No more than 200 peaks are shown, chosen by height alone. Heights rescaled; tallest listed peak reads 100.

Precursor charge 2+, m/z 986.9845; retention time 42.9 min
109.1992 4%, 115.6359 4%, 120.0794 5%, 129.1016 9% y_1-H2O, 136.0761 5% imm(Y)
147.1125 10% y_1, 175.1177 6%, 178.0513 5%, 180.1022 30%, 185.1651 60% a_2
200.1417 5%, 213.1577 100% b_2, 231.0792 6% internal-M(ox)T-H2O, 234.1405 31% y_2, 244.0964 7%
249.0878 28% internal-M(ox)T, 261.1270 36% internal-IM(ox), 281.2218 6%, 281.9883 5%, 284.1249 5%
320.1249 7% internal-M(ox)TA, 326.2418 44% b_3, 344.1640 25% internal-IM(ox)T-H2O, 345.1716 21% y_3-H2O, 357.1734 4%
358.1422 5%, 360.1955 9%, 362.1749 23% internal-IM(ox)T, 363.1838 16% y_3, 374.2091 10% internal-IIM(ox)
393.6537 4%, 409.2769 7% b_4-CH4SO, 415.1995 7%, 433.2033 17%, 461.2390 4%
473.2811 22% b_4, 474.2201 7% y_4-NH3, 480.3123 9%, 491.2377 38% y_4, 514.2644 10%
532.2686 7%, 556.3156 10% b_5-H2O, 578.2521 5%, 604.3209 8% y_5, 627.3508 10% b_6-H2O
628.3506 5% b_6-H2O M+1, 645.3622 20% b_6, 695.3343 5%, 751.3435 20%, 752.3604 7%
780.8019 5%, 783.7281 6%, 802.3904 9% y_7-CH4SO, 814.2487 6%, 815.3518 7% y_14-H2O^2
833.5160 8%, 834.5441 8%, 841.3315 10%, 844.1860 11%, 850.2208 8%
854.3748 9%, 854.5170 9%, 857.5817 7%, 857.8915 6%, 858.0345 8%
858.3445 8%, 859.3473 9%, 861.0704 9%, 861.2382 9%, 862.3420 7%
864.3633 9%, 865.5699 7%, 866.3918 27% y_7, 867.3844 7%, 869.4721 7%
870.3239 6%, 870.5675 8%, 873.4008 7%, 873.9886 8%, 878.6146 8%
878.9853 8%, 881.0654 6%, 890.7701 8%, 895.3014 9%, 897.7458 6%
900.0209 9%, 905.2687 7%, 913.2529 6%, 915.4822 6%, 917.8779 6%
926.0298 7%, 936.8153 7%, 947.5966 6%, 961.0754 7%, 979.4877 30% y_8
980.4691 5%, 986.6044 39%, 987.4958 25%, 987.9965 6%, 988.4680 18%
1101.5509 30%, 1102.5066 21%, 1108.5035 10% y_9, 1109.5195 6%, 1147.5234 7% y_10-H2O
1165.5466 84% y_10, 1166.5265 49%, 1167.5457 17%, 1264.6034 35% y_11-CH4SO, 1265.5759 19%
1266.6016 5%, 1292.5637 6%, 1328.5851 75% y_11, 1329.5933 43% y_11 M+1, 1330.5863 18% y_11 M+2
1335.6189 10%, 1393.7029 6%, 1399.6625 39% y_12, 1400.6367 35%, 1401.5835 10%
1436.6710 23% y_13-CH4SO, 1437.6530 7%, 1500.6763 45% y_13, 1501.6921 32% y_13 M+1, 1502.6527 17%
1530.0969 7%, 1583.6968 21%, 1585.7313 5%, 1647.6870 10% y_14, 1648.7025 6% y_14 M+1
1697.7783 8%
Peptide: VIIM(ox)TAYGELDM(ox)IQESK (prob. 99%)
Matched intensity: 55%
Cleavages seen: 14 of 16
Source protein: Sporulation initiation phosphotransferase F (spo0F, P06628)
Position in protein: 78-94
Stretches of unproven order: V1-I2, D11-M12

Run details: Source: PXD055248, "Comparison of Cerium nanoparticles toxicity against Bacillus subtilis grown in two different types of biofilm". Organism: Bacillus subtilis. Conditions of this sample: strain: NCIB3610. Peptides were produced with trypsin as the protease. The mass spectrometer was Q Exactive.